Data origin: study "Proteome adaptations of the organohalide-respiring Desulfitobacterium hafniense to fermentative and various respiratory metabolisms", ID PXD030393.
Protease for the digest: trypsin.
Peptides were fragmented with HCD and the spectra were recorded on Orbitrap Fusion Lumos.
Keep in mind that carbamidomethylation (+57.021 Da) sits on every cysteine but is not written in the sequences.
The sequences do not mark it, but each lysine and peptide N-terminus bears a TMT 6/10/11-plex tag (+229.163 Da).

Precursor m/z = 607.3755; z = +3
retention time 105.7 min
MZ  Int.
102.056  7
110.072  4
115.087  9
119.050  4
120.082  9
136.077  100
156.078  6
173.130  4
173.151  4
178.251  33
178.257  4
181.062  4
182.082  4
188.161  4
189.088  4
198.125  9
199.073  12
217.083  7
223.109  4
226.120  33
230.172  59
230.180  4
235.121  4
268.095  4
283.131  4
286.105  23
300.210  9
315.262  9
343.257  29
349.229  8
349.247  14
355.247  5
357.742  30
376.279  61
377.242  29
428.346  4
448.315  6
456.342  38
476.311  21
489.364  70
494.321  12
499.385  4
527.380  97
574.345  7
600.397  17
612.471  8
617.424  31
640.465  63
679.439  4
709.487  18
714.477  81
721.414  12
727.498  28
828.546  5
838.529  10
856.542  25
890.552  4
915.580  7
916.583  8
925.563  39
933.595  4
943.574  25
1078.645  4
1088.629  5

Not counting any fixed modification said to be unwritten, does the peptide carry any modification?
No modification to report.

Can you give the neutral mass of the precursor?
Multiplying (m/z − 1.00728) by 3 gives a neutral mass of 1819.105 Da.

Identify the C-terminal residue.
Lysine (K).

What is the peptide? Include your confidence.
LLAISESYPQLK
Confidence: 0.99

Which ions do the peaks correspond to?
102.056 = Imm-E | 136.077 = Imm-Y | 189.088 = int(SE-CO) | 198.125 = int(PQ-CO) | 199.073 = int(SE-H2O) | 217.083 = int(SE) | 226.120 = int(PQ) | 230.172 = cleaved tag | 315.262 = a(1) | 343.257 = b(1) | 349.229 = y(4)-NH3++ | 357.742 = y(4)++ | 376.279 = y(1) | 428.346 = a(2) | 456.342 = b(2) | 489.364 = y(2) | 499.385 = a(3) | 527.380 = b(3) | 600.397 = y(3)-NH3 | 612.471 = a(4) | 617.424 = y(3) | 640.465 = b(4) | 709.487 = b(5)-H2O | 714.477 = y(4) | 727.498 = b(5) | 828.546 = a(6) | 838.529 = b(6)-H2O | 856.542 = b(6) | 915.580 = a(7) | 916.583 = a(7) iso1 | 925.563 = b(7)-H2O | 943.574 = b(7) | 1088.629 = b(8)-H2O

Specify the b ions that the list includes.
b1, b2, b3, b4, b5, b6 and b7.

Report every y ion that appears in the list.
y1, y2, y3 and y4.

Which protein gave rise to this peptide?
LemA family protein (Dhaf_0874, B8FX51), residues 101 to 112.